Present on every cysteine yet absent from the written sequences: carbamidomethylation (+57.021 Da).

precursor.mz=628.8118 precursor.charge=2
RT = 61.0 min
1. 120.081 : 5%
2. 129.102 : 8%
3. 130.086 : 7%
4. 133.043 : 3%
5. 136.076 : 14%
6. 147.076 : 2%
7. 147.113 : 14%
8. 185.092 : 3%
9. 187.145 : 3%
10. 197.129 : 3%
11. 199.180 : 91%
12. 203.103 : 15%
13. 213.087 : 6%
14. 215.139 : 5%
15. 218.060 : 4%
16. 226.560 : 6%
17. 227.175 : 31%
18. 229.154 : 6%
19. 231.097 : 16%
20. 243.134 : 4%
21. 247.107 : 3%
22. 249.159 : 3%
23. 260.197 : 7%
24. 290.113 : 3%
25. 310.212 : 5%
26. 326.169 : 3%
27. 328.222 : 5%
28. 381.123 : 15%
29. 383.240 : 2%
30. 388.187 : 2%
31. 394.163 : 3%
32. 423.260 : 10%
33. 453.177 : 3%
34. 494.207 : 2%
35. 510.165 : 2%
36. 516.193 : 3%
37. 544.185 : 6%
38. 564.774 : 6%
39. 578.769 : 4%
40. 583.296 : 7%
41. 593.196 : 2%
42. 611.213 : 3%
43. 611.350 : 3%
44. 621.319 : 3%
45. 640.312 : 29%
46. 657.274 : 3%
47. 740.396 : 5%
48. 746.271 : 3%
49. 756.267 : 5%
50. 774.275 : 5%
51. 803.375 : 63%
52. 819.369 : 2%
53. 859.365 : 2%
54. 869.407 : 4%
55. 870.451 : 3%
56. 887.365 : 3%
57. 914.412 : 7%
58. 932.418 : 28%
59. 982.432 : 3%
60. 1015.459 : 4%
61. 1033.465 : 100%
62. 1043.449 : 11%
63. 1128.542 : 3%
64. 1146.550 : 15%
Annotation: [(147.113, "y1+ +K"), (383.240, "y3+ +HV"), (611.350, "y5+ +VE"), (740.396, "y6+ +E"), (388.187, "b3+ +[-17.0265]-QYL"), (129.102, "y1-H2O+"), (130.086, "y1-NH3+"), (229.154, "y2-NH3+"), (247.107, "a2+"), (136.076, "imm(Y)")]
Proposed sequence: [-17.0265]-QYLEEVEHVK
Confidence: 90%
Next best: none
Modifications: cyclisation to pyroglutamate on the N-terminus | Monoisotopic mass: 1255.6085 Da | Precursor error: +0.5 ppm | Matched intensity: 10% | Bonds covered: 5 of 9 | Species: Fervidobacterium pennivorans | Precursor neutral mass: 1255.609 Da | Stretches of unproven order: Q1-L3, V6-E7, H8-V9

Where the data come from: The origin of the sample is Fervidobacterium pennivorans DSM 9078. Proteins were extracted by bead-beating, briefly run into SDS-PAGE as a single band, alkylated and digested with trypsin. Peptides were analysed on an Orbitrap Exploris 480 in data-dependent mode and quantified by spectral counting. Recorded for this sample: strain: DSM 9078; genome: CP003260. Protease for the digest: trypsin. MS instrument: Orbitrap Exploris 480.